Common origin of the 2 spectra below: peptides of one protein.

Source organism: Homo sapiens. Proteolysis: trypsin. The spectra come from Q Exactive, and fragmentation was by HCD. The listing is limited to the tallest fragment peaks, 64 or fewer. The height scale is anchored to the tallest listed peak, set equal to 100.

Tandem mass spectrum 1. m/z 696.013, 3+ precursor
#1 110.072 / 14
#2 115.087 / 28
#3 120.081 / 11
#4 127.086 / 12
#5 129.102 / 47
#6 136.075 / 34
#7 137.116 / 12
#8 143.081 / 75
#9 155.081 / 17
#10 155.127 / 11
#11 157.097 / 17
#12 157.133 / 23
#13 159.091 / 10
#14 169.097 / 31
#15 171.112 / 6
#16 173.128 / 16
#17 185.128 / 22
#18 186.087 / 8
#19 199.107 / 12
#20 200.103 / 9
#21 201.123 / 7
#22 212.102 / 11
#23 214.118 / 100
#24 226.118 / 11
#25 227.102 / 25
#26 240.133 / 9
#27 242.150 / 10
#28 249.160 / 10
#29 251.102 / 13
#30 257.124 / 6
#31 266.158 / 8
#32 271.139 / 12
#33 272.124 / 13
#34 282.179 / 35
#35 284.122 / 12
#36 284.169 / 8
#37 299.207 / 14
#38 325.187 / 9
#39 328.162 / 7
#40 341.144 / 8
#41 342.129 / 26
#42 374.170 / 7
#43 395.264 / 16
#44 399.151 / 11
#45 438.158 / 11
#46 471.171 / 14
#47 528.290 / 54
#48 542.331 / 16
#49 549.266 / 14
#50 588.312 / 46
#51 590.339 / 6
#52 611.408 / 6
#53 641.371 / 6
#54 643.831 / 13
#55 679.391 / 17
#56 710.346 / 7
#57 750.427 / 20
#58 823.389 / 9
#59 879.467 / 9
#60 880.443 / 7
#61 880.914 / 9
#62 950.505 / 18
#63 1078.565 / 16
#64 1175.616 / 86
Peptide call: AAALGGPEDEPGAAEAHFLPR(+10)
How sure: almost certain
Fragment matches:
* 214.118 = b3
* 1175.616 = y11
* 143.081 = b2
* 588.312 = y11++
* 282.179 = y2
* 115.087 = a2
* 342.129 = int(PED)
* 227.102 = int(PE)
* 185.128 = y1
* 750.427 = y6
* 950.505 = y8
* 679.391 = y5
* 155.081 = int(GP)
* 395.264 = y3
* 1078.565 = y10
* 542.331 = y4
* 471.171 = int(PEDE)
* 110.072 = imm H
* 643.831 = y12-H2O++
* 272.124 = int(AAE)
* 127.086 = int(GP-CO)
* 199.107 = int(PE-CO)
* 284.122 = int(GPE)
* 226.118 = int(PGA)
* 120.081 = imm F
* 212.102 = int(GGP)
* 399.151 = int(GPED)
* 242.150 = int(ALG)
* 200.103 = int(GAA)
* 823.389 = y15++
* 325.187 = int(LGGP)
* 879.467 = y7
* 341.144 = int(GGPE)
* 710.346 = y13++
* 171.112 = int(LG)

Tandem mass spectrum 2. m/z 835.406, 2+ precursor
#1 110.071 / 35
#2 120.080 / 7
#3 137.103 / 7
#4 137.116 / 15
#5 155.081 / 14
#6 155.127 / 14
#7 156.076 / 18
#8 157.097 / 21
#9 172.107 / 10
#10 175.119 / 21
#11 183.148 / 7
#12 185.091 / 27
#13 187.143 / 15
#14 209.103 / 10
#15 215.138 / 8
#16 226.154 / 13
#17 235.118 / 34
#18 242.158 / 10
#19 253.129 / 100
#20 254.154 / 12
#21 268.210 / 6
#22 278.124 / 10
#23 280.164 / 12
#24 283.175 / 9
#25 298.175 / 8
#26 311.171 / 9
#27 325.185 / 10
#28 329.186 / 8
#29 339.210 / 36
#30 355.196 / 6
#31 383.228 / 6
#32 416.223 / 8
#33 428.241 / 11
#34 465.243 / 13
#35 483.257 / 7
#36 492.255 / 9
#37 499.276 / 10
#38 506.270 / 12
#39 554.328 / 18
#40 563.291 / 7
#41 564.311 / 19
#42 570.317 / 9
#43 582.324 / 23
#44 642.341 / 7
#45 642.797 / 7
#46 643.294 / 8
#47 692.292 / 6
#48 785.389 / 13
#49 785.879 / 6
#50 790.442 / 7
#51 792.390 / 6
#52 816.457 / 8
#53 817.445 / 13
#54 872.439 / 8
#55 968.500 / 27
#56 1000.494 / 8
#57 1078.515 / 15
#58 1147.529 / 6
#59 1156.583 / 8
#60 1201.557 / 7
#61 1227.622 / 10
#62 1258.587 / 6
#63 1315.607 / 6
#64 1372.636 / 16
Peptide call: SPLGGGGGSGASSQAAC(cam)LK(+8)
How sure: almost certain
Fragment matches:
* 185.091 = b2
* 157.097 = a2
* 1372.636 = y16
* 137.116 = y1-H2O
* 155.127 = y1
* 280.164 = b3-H2O
* 428.241 = y3
* 499.276 = y4
* 325.185 = int(PLGG)
* 570.317 = y5
* 872.439 = y8
* 1000.494 = y10
* 298.175 = b3
* 1201.557 = y13
* 1315.607 = y15
* 268.210 = y2
* 355.196 = b4
* 1258.587 = y14

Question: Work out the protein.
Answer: Male-specific lethal 1 homolog (MSL1, Q68DK7).

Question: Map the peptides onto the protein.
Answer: AAALGGPEDEPGAAEAHFLPR (28-48), SPLGGGGGSGASSQAACLK (205-223).

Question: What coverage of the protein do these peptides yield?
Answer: 40 of the 614 residues, or 7%.